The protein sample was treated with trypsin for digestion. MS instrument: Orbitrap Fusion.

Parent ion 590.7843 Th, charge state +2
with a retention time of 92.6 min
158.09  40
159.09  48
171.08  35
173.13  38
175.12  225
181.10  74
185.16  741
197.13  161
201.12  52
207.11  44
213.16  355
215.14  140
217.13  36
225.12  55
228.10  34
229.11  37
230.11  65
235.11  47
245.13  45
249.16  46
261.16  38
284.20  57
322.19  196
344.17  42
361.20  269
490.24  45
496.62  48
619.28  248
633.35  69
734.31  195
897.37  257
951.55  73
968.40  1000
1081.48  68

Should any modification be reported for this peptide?
Modifications to report: none.

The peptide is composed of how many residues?
A total of 9 residues.

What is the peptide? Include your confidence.
VIAYDEEWR (0.99)

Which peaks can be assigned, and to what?
y1-NH3+ (158.09), immonium W (159.09), y1+ (175.12), a2+ (185.16), AY-CO internal (207.11), b2+ (213.16), AY internal (235.11), b3+ (284.20), y2-NH3+ (344.17), y2+ (361.20), y3+ (490.24), y4+ (619.28), y5+ (734.31), y6+ (897.37), y7+ (968.40), y8+ (1081.48)